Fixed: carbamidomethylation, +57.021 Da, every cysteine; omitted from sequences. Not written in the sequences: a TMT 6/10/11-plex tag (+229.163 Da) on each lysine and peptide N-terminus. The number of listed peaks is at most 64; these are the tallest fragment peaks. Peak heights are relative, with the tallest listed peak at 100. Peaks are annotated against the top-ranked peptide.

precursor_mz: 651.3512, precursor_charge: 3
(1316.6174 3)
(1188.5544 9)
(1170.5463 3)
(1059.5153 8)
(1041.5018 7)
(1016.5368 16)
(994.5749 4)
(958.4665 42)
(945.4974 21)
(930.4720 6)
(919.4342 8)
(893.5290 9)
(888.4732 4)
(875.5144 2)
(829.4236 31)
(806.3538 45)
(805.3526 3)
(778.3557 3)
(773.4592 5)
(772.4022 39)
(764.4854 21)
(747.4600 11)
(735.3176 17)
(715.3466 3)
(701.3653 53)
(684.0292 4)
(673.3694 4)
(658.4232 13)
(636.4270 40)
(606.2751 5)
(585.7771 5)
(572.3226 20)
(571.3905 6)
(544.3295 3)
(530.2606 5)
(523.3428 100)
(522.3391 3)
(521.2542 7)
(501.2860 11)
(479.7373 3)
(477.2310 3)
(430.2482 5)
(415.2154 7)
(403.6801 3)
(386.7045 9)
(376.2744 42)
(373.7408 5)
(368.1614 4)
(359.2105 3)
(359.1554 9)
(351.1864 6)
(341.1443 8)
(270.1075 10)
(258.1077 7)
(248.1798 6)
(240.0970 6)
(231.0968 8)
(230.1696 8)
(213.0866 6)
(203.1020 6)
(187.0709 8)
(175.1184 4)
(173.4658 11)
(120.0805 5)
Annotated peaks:
m/z 376.27: y1
m/z 523.34: y2
m/z 636.43: y3
m/z 764.49: y4
m/z 893.53: y5
m/z 994.57: y6
m/z 359.21: b1
m/z 430.25: b2
m/z 501.29: b3
m/z 572.32: b4
m/z 701.37: b5
m/z 772.40: b6
m/z 829.42: b7
m/z 958.47: b8
m/z 1059.52: b9
m/z 1188.55: b10
m/z 1316.62: b11
m/z 747.46: y4-NH3
m/z 875.51: y5-H2O
m/z 1041.50: b9-H2O
m/z 1170.55: b10-H2O
m/z 544.33: a4
m/z 673.37: a5
m/z 930.47: a8
m/z 187.07: GE internal
m/z 203.10: ET-CO internal
m/z 213.09: ET-H2O internal
m/z 231.10: ET internal
m/z 240.10: EQ-H2O internal
m/z 258.11: EQ internal
m/z 341.14: TEQ-H2O internal
m/z 359.16: TEQ internal
m/z 120.08: imm F
m/z 230.17: intact tag
Likeliest peptide: EAAAEAGETEQLFK - almost certain
Monoisotopic mass: 1951.0304 Da
Error: +0.7 ppm
Share of listed intensity explained: 69%
Bond coverage: 13 of 13
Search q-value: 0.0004
Protein match: Putative suppressor of profilin protein (CTHT_0036620, G0S7K3)
Location: 444-457
Neutral mass: 1951.032 Da

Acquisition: Source organism: Thermochaetoides thermophila. Sample details: strain: CGMCC 3.17990; material: mycelium; medium: CCM medium; time: 3 days growth; temperature: 30, 50 and 55 °C mixed in one TMT set; fraction: 2. The peptides result from digestion with trypsin. The spectra come from Q Exactive Plus, and fragmentation was by HCD.